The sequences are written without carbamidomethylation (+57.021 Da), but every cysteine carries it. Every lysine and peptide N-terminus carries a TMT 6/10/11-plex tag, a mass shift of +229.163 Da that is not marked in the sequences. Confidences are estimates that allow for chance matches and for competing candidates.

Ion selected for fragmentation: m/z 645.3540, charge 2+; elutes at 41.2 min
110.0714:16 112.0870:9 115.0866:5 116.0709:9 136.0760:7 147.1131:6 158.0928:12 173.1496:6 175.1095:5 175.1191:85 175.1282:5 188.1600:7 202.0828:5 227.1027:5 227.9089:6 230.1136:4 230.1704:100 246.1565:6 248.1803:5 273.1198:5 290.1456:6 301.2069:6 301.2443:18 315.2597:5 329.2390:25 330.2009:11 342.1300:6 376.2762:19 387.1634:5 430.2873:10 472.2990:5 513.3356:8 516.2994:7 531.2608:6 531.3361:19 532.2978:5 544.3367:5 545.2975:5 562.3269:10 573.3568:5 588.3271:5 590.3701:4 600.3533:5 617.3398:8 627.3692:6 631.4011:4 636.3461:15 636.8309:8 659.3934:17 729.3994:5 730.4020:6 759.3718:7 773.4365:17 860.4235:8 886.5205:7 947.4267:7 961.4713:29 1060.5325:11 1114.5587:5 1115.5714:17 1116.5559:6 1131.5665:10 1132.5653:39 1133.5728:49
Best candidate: SLTQNSAPSR (98%)
PTMs: only the fixed ones; Formula: C50[13C]4H93N16[15N]O19; Calculated monoisotopic mass: 1288.6938 Da; Share of listed intensity explained: 39%; Protein: Zinc finger protein 26 (ZNF26, P17031); Position in protein: 134-143; Order not shown by the fragments: S1-L2, S6-S9
Explained peaks:
110.0714 16 ?
112.0870 9 R-NH3 immonium
115.0866 5 ?
116.0709 9 ?
136.0760 7 ?
147.1131 6 ?
158.0928 12 y1-NH3
173.1496 6 ?
175.1095 5 ?
175.1191 85 y1
175.1282 5 ?
188.1600 7 ?
202.0828 5 ?
227.1027 5 ?
227.9089 6 ?
230.1136 4 ?
230.1704 100 whole tag
246.1565 6 ?
248.1803 5 ?
273.1198 5 NSA internal
290.1456 6 ?
301.2069 6 ?
301.2443 18 ?
315.2597 5 ?
329.2390 25 ?
330.2009 11 ?
342.1300 6 ?
376.2762 19 ?
387.1634 5 ?
430.2873 10 b2
472.2990 5 ?
513.3356 8 ?
516.2994 7 ?
531.2608 6 ?
531.3361 19 b3
532.2978 5 ?
544.3367 5 ?
545.2975 5 ?
562.3269 10 ?
573.3568 5 ?
588.3271 5 ?
590.3701 4 ?
600.3533 5 ?
617.3398 8 ?
627.3692 6 ?
631.4011 4 a4
636.3461 15 precursor-H2O^2
636.8309 8 ?
659.3934 17 b4
729.3994 5 ?
730.4020 6 ?
759.3718 7 y7
773.4365 17 b5
860.4235 8 y8
886.5205 7 ?
947.4267 7 ?
961.4713 29 ?
1060.5325 11 ?
1114.5587 5 ?
1115.5714 17 ?
1116.5559 6 ?
1131.5665 10 ?
1132.5653 39 ?
1133.5728 49 ?

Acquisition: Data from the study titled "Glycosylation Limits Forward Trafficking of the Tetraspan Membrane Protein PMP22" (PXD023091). Taxonomy: Homo sapiens. Recorded for this sample: strain: HEK293; material: cell lysate; treatment: anti-myc co-immunoprecipitation (PMP22 bait); extract: anti-myc immunoprecipitate; method: TMT 6-plex, MudPIT LC-MS/MS. Digestion of the proteins employed trypsin. Precursor fragmentation: HCD.